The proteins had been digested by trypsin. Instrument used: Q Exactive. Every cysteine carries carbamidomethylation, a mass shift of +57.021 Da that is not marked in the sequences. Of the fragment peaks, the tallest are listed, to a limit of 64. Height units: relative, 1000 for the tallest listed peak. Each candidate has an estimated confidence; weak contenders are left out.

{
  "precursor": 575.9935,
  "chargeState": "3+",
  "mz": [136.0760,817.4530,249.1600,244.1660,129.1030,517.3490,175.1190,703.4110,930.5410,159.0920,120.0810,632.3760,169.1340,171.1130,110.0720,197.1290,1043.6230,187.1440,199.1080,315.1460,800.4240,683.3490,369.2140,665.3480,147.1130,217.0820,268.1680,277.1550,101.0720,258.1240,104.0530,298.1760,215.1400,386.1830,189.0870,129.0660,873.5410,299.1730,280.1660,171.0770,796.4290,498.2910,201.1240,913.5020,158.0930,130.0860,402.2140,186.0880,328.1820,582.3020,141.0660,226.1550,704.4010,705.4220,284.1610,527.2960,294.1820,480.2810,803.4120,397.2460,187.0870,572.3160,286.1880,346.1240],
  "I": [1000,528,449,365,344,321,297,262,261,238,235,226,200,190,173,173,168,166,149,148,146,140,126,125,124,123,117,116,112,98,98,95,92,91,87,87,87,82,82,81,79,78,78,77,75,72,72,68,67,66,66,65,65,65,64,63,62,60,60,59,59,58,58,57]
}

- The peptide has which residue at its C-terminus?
  R, arginine.

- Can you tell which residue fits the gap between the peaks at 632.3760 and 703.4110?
  Subtraction gives 71.0350, which matches the residue mass of alanine (A) (71.0371).

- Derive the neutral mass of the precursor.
  A neutral mass of 1724.959 Da follows from (m/z − 1.00728) × 3.

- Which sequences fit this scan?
  TPVAWQLLNADTLKR
Confidence: near certain

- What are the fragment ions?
  101.0720 imm. Q, 158.0930 y1-NH3, 159.0920 imm. W, 171.1130 a2, 175.1190 y1, 199.1080 b2, 268.1680 PVA internal, 280.1660 b3-H2O, 286.1880 y2-NH3, 298.1760 b3, 299.1730 LNA internal, 369.2140 b4, 386.1830 AWQ internal, 517.3490 y4, 582.3020 PVAWQ internal, 632.3760 y5, 665.3480 b6-H2O, 683.3490 b6, 703.4110 y6, 796.4290 b7, 800.4240 y7-NH3, 817.4530 y7, 913.5020 y8-NH3, 930.5410 y8, 1043.6230 y9